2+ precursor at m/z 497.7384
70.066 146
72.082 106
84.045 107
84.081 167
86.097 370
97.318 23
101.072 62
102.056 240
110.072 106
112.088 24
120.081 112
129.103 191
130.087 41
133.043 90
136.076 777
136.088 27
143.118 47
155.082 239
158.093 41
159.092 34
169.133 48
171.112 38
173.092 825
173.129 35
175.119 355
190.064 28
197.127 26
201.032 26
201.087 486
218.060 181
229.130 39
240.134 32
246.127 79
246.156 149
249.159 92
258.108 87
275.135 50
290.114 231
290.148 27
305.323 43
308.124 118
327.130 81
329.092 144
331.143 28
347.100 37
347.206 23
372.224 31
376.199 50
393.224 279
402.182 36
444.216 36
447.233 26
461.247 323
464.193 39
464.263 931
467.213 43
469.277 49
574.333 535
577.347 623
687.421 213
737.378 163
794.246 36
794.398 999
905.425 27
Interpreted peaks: {"immonium E-H2O": 84.045, "immonium L/I": 86.097, "immonium E": 102.056, "immonium R-NH3": 112.088, "immonium F": 120.081, "immonium C(cam)": 133.043, "y1-NH3": 158.093, "a2": 173.092, "y1": 175.119, "internal GC[Carbamidomethyl]-CO": 190.064, "b2": 201.087, "internal GC[Carbamidomethyl]": 218.060, "y2-NH3": 229.130, "y2": 246.156, "b3": 258.108, "internal AFA": 290.148, "internal EGC[Carbamidomethyl]-H2O": 329.092, "internal GC[Carbamidomethyl]I": 331.143, "internal EGC[Carbamidomethyl]": 347.100, "y3-NH3": 376.199, "y3": 393.224, "internal GC[Carbamidomethyl]IA": 402.182, "y4-NH3": 447.233, "y4": 464.263, "y5": 577.347, "y6": 737.378, "y7": 794.398, "y8-H2O": 905.425}
Hits: {"AEGC[Carbamidomethyl]IAFAR": "high"}
PTMs: carbamidomethylation on C4; Chemical formula: C42H67N13O13S; Matched intensity: 61%; Bond coverage: 7 of 8; Neutral mass: 993.462 Da; Order taken from the database: A1-E2

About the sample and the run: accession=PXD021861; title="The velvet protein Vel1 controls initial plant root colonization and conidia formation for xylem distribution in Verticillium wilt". The sample comes from Verticillium dahliae JR2. Conditions of this sample: strain: JR2; material: mycelium; medium: potato dextrose medium; time: 72 h growth; extract: GFP-Trap affinity pull-down. The protease here was trypsin. For these measurements the instrument was Q Exactive HF. Peaks come from MaxQuant's processed lists, in which most multiply charged fragments are given as 1+.